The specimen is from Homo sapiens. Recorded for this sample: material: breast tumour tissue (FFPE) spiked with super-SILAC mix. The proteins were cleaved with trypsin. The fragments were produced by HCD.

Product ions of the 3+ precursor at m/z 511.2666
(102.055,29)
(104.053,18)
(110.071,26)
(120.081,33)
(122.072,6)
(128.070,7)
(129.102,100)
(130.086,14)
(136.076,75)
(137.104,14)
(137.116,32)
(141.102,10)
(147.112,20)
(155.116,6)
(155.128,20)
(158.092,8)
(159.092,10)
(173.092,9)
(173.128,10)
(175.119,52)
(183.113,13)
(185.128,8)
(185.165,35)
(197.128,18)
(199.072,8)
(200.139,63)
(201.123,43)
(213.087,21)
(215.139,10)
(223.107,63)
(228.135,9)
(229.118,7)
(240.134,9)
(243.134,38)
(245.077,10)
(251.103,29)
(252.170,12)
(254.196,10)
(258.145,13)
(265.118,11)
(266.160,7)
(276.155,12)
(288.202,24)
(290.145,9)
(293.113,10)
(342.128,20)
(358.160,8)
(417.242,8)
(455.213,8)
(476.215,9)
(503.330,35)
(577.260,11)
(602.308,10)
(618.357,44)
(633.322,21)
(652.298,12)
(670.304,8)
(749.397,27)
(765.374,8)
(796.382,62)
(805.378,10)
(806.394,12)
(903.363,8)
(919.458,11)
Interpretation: EAKPDELMDSKLR
Confidence: possible, 60%
Not ruled out: EAKPEDLMDSKLR (unlikely, 30%)
Neutral mass: 1530.778 Da
Peak annotations (first sequence): 102.055 a1; 104.053 M immonium; 158.092 y1-NH3; 173.092 a2; 175.119 y1; 200.139 y3-NH3++; 252.170 y4++; 288.202 y2; 342.128 int. PDE; 358.160 int. DEL; 455.213 int. PDEL; 503.330 y4; 602.308 y10++; 618.357 y5; 652.298 b6-H2O; 670.304 b6; 749.397 y6; 765.374 b7-H2O